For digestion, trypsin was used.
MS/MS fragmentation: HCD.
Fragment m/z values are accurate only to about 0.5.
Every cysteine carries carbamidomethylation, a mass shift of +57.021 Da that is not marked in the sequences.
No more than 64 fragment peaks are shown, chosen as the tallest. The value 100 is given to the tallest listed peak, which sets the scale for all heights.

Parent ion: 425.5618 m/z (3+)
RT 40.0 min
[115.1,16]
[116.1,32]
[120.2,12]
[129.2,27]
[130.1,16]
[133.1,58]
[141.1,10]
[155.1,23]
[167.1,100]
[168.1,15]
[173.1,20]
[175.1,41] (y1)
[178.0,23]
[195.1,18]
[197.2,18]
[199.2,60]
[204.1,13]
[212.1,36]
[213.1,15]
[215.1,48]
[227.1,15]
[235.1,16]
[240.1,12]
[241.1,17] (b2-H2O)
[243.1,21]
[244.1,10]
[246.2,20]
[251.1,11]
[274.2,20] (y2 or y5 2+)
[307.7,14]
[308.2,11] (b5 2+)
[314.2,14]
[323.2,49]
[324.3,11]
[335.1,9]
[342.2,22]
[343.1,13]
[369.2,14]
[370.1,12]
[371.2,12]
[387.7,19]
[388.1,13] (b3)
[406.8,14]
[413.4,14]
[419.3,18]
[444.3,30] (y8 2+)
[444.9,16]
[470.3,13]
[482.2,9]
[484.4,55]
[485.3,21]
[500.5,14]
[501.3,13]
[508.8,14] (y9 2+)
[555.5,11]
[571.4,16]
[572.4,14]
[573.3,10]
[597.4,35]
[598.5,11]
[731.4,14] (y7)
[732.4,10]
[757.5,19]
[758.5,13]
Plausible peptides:
  EEERALSSVVR (99%)
Modifications: none
Chemical formula: C52H91N17O20
Monoisotopic mass: 1273.6626 Da
Error: +0.7 ppm
Backbone bonds with an ion: 5 of 10
Precursor neutral mass: 1273.664 Da
Residues whose order the peaks leave open: L6-V10